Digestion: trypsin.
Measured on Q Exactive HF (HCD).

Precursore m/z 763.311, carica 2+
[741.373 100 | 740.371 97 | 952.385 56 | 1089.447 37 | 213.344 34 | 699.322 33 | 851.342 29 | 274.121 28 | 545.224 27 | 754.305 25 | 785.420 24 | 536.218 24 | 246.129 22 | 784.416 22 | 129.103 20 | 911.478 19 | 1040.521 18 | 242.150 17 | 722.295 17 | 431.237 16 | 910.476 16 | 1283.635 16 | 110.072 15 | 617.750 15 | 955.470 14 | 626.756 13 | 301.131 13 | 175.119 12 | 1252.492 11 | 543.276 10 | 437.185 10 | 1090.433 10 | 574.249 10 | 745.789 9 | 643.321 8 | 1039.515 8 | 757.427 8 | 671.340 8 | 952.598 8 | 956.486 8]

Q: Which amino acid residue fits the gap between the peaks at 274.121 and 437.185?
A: Spacing 163.064 -> tyrosine (Y), residue mass 163.063.

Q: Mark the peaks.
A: y8 (952.385), y9 (1089.447), y7 (851.342), b2 (274.121), y9²⁺ (545.224), prec-H2O²⁺ (754.305), y4 (536.218), a2 (246.129), y6 (722.295), Imm-H (110.072), y10-H2O²⁺ (617.750), y10²⁺ (626.756), y1 (175.119), y10 (1252.492), b3 (437.185), b4 (574.249)

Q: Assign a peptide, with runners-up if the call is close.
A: C(cam)LYHTEGESC(cam)NR
Confidence: confident, 99%
Other possibilities: none

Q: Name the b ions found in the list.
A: b2, b3 and b4.

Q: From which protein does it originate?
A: Laminin subunit beta-1 (lamb1a, Q8JHV7), residues 996 to 1007.